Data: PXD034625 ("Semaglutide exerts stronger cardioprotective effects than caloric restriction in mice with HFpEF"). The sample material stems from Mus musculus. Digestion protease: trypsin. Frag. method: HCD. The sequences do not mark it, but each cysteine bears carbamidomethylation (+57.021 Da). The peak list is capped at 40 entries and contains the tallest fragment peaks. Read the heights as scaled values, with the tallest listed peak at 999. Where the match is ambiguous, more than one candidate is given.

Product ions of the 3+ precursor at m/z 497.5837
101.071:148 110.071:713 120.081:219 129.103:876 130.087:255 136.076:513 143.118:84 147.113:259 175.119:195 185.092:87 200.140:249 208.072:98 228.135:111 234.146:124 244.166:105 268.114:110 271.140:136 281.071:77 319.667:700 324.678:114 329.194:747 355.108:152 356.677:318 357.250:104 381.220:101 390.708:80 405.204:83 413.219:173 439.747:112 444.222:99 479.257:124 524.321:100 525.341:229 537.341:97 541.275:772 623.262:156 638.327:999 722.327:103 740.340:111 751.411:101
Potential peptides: {"[Formyl]-DHMKTVLPPDGPR": "50%", "DHMK[Formyl]TVLPPDGPR": "25%", "DHMKT[Formyl]VLPPDGPR": "5%"}
Same sequence; the site is what is uncertain.
Neutral mass: 1489.729 Da
Assigned peaks (first sequence): y6 638.327 | y5 541.275 | y3 329.194 | Imm-H 110.071 | y6++ 319.667 | y1 175.119 | b5-H2O 623.262 | y5++ 271.140 | b6 740.340 | b6-H2O 722.327 | y7 751.411 | y4 444.222